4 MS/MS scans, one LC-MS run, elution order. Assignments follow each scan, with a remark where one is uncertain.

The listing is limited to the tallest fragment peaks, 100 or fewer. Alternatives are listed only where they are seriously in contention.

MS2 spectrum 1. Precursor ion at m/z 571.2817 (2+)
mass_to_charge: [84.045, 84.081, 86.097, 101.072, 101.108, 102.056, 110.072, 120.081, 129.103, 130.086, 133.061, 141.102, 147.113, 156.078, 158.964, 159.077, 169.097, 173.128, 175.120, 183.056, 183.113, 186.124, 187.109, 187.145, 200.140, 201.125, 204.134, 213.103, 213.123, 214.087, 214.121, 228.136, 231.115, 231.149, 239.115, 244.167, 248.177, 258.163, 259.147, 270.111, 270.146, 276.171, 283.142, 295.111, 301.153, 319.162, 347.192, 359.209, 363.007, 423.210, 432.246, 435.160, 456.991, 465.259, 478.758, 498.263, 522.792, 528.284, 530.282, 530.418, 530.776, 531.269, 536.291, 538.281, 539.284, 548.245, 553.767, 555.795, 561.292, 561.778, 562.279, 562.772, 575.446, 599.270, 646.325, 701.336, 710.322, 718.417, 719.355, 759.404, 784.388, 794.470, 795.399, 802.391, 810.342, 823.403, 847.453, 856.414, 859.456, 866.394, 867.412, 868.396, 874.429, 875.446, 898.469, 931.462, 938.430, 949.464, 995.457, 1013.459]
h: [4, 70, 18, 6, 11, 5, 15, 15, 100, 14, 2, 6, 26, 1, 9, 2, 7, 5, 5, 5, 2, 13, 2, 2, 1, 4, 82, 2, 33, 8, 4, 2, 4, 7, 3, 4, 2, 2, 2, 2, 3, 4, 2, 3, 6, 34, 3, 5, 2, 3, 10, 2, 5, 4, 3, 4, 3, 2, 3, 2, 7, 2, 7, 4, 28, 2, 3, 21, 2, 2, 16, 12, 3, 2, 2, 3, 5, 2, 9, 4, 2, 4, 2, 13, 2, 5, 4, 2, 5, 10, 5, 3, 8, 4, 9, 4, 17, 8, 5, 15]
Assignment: KFM[Oxidation]GTELN[Deamidated]GK 0.99
Calculated monoisotopic mass: 1140.5485 Da
Precursor error: +0.3 ppm
Explained intensity: 67%
Cleavages seen: 8 of 9
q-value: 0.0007
Source protein: D-3-phosphoglycerate dehydrogenase (PHGDH, O43175)
Location: 137-146
Assignments:
imm. E-H2O: 84.045
imm. K-NH3: 84.081
imm. L/I: 86.097
a1+: 101.108
imm. E: 102.056
imm. F: 120.081
y1-H2O+: 129.103
y1-NH3+: 130.086
y1+: 147.113
y2-H2O+: 186.124
y2-NH3+: 187.109
y2+: 204.134
a2+: 248.177
b2-H2O+: 258.163
b2-NH3+: 259.147
b2+: 276.171
y3-H2O+: 301.153
y3+: 319.162
b3-CH4SO+: 359.209
b3+: 423.210
y4+: 432.246
prec-CH4SO++: 539.284
y5+: 561.292
prec-H2O++: 562.279
prec-NH3++: 562.772
b6-CH4SO+: 646.325
b6+: 710.322
y7+: 719.355
b7-CH4SO+: 759.404
y8-CH4SO+: 802.391
b7+: 823.403
y8+: 866.394
b8-CH4SO+: 874.429
b8+: 938.430
y9-CH4SO+: 949.464
b9+: 995.457
y9+: 1013.459

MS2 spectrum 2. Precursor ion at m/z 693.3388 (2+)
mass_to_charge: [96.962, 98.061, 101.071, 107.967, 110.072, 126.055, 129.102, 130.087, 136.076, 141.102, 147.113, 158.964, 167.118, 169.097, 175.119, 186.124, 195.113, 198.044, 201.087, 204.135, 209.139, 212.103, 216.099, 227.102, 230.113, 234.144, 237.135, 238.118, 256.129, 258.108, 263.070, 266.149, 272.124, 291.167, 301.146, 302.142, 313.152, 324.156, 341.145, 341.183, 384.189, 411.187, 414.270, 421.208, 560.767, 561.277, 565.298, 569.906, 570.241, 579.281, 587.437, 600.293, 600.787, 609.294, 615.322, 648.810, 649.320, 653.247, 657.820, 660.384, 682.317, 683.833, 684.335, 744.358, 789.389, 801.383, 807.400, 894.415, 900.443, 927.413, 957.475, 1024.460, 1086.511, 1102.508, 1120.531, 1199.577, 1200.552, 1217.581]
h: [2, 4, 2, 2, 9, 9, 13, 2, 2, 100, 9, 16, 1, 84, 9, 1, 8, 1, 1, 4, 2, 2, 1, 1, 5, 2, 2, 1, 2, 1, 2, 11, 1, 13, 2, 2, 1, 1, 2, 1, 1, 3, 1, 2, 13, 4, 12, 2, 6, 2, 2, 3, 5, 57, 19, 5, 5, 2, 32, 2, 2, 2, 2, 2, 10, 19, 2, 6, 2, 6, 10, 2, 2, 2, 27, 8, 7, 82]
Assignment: APPPESW[Oxidation]NTVSGK 0.70 / none of these 0.30
Assignments:
y1-H2O+: 129.102
y1-NH3+: 130.087
a2+: 141.102
y1+: 147.113
PP-CO internal: 167.118
b2+: 169.097
y2-H2O+: 186.124
PP internal: 195.113
y2+: 204.135
NT internal: 216.099
PE internal: 227.102
b3+: 266.149
y3+: 291.167
PPE internal: 324.156
PPES internal: 411.187
PPPE internal: 421.208
y10++: 560.767
b6+: 579.281
y11-H2O++: 600.293
y11++: 609.294
y12-H2O++: 648.810
y12++: 657.820
prec-H2O++: 684.335
y7-H2O+: 789.389
y7+: 807.400
y10-H2O+: 1102.508
y10+: 1120.531
y11-H2O+: 1199.577
y11-NH3+: 1200.552
y11+: 1217.581

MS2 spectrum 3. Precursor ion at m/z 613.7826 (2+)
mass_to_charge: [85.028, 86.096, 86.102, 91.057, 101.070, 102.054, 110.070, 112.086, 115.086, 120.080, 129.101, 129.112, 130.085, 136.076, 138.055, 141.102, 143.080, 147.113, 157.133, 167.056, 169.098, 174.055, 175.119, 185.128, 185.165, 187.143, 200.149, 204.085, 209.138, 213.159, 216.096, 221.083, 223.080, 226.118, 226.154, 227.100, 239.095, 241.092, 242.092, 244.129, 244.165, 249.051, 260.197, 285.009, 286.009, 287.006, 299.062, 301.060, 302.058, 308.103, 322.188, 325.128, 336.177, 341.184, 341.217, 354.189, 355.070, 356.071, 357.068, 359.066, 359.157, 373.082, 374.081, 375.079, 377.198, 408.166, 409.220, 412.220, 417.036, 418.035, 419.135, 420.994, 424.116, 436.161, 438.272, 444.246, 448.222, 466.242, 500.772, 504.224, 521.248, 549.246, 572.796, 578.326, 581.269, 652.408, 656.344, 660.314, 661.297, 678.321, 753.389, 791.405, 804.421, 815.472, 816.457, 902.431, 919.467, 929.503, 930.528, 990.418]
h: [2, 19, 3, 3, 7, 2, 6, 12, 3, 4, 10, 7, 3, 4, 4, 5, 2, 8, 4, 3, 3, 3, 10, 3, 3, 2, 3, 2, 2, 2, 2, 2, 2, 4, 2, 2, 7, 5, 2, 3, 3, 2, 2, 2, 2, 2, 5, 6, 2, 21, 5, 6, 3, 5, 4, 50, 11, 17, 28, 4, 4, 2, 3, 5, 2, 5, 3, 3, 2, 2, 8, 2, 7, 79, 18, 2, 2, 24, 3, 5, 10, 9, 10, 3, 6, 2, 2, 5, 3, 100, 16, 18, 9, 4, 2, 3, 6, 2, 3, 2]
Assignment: RC[Trioxidation]QLPDGSFR 0.90
Calculated monoisotopic mass: 1225.5510 Da
Precursor error: -0.3 ppm
Explained intensity: 49%
Cleavages seen: 8 of 9
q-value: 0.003
Source protein: U5 small nuclear ribonucleoprotein 200 kDa helicase (SNRNP200, O75643)
Location: 427-436
Assignments:
imm. L/I: 86.096
imm. Q: 101.070
imm. R-NH3: 112.086
imm. F: 120.080
a1+: 129.112
y1+: 175.119
b2+: 308.103
y2+: 322.188
a3+: 408.166
y3+: 409.220
b3-NH3+: 419.135
b3+: 436.161
y4+: 466.242
a4+: 521.248
b4+: 549.246
y5+: 581.269
y6-H2O+: 660.314
y6-NH3+: 661.297
y6+: 678.321
y7+: 791.405
y8-NH3+: 902.431
y8+: 919.467

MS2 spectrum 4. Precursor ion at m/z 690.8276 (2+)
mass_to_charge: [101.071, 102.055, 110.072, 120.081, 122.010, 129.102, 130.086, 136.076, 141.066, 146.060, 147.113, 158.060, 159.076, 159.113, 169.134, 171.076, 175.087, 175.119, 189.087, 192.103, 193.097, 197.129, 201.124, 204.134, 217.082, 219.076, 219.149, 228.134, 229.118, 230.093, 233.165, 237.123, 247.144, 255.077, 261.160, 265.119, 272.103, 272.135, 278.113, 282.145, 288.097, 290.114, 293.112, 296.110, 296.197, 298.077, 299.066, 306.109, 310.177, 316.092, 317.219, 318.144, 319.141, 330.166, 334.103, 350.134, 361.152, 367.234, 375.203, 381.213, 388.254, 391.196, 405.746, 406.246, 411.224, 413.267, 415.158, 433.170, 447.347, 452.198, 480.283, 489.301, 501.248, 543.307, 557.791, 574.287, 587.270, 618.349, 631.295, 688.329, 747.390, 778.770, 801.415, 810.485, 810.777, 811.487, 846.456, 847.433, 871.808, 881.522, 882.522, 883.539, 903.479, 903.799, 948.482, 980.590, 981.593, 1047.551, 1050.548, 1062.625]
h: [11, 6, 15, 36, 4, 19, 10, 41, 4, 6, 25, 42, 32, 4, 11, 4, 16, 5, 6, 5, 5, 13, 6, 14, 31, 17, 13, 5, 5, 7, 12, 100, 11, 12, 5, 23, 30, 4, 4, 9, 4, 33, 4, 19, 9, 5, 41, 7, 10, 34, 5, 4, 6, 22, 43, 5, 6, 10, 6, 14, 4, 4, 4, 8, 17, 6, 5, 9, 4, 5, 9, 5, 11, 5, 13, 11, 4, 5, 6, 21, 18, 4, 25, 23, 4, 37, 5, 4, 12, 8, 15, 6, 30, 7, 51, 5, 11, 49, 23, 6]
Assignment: DW[Dioxidation]VFINYTYK 0.70 / DW[Dioxidation]VFLNYTYK 0.15
The sequence fits with Ile and with Leu.
Assignments for the first candidate:
imm. F: 120.081
y1-H2O+: 129.102
y1-NH3+: 130.086
imm. Y: 136.076
y1+: 147.113
a2+: 306.109
y2+: 310.177
b2-H2O+: 316.092
b2+: 334.103
FIN internal: 375.203
INY internal: 391.196
y3+: 411.224
b3-H2O+: 415.158
b3+: 433.170
y4+: 574.287
y5+: 688.329
y6+: 801.415
y7+: 948.482
y8+: 1047.551

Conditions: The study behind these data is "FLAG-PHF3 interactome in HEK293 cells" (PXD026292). Sample species: Homo sapiens. Experimental condition: strain: HEK293T; material: cells (anti-FLAG immunoprecipitate); treatment: empty vector control; time: 48 h after transfection; extract: glycine eluate, trypsin digest. Proteolysis: trypsin. Instrument used: Q Exactive. Fragmentation used: HCD.